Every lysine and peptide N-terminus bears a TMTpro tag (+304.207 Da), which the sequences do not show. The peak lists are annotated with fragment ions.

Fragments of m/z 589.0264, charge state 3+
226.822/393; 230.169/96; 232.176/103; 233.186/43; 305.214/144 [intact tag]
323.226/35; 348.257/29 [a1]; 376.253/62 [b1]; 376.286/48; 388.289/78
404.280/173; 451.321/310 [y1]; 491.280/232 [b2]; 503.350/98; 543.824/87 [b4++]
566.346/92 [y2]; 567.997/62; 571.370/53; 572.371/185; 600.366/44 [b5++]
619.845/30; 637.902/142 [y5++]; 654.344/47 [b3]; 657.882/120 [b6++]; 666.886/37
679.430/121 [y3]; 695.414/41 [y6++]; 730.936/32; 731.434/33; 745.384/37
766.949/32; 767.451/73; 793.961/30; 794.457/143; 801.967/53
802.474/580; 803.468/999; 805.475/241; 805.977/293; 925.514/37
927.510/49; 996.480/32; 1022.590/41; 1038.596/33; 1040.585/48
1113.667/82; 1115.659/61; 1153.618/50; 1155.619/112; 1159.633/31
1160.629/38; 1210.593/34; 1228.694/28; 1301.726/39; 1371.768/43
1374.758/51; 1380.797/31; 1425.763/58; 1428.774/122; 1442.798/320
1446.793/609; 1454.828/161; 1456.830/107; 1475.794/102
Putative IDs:
  ADYKIDK - 99%
Modifications: only the fixed ones | Elemental formula: C62[13C]21H136N12[15N]6O22 | Calculated monoisotopic mass: 1764.0603 Da | Matched intensity: 19% | Backbone bonds with an ion: 6 of 6 | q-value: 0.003 | Peptide ends: one end was not made by the enzyme

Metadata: Protein digestion was performed with trypsin. Measurements were performed with Orbitrap Fusion Lumos as the instrument.